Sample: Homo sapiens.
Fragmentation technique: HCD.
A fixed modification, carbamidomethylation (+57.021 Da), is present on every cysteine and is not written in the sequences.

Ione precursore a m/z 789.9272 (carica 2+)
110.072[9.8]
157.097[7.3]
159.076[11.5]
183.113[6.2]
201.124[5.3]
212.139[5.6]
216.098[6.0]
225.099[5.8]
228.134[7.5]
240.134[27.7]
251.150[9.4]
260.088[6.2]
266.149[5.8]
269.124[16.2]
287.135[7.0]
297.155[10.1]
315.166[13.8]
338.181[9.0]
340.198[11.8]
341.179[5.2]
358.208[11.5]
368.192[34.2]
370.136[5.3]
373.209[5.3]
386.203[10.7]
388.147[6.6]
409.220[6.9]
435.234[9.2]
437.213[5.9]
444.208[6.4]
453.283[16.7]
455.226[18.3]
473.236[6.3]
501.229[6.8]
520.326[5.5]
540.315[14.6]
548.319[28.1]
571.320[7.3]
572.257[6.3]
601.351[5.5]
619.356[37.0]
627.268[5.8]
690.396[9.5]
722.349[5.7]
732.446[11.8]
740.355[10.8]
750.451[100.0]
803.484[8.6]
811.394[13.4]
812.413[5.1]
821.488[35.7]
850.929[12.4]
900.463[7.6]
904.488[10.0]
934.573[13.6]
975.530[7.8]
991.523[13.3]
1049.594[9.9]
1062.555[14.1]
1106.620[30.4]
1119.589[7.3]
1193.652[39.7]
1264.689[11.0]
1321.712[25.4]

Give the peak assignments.
immonium H	110.072
VG internal	157.097
b2	159.076
TV-H2O internal	183.113
TV internal	201.124
GAS internal	216.098
SH internal	225.099
VGA internal	228.134
b3-H2O	240.134
HL internal	251.150
SGD internal	260.088
b4-H2O	297.155
b4	315.166
LSH internal	338.181
a5	358.208
b5-H2O	368.192
b5	386.203
SHLA internal	409.220
PLSH internal	435.234
y4	453.283
b6-H2O	455.226
b6	473.236
y5	540.315
PLSHL internal	548.319
PLSHLA internal	619.356
b8-H2O	627.268
y7-H2O	732.446
b9-H2O	740.355
y7	750.451
y8-H2O	803.484
b10-H2O	811.394
y8	821.488
y9	934.573
y10	1049.594
y11	1106.620
y12	1193.652
y13	1264.689
y14	1321.712

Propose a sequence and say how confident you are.
GTVGASGDLAPLSHLAL - 0.99

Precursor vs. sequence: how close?
Error -0.9 ppm vs. calculated m/z 789.9279.